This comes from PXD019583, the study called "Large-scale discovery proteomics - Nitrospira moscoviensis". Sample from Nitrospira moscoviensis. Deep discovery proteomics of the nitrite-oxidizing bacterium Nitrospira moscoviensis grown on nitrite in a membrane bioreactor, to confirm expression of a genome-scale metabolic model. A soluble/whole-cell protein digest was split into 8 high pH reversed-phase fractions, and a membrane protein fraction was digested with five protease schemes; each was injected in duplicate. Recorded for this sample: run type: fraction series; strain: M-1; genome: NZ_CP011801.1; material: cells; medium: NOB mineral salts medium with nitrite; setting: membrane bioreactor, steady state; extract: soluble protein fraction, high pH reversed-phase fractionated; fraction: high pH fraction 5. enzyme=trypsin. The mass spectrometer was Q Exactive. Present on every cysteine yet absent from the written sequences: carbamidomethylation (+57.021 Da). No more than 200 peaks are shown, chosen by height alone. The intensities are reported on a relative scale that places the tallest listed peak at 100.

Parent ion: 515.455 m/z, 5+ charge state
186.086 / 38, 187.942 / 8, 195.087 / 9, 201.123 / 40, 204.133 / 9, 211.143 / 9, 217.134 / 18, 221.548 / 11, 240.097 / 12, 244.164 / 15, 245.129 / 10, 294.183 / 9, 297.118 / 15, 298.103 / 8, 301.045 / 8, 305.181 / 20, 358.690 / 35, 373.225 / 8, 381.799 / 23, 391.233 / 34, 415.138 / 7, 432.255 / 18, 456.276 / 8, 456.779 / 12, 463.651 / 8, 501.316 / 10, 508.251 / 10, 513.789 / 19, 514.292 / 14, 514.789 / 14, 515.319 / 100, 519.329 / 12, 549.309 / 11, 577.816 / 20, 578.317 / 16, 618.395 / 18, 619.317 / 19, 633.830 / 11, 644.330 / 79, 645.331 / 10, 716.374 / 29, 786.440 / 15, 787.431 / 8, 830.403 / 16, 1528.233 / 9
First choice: GQESDKFWGQQQGAN[+0.9840]GHVVKPFK (confidence 90%)
Mods: deamidation on N15; Chemical formula: C115H169N33O35; Monoisotopic mass: 2572.2459 Da; Explained intensity: 30%; Cleavages seen: 9 of 22; From protein: Protein PilH (pilH, A0A0K2GBL7); Residues the ladder does not order: G1-Q2, E3-Q12, G16-V18, F22-K23
Identified fragments: b2 (186.086), y2 (294.183), b3-H2O (297.118), b3-NH3 (298.103), y3-H2O (373.225), y3 (391.233), y8²⁺ (456.276), y4-H2O (501.316), y9²⁺ (513.789), y9²⁺+i (514.292), y9²⁺+2i (514.789), y4 (519.329), y10²⁺ (549.309), y11²⁺ (577.816), y11²⁺+i (578.317), y5 (618.395)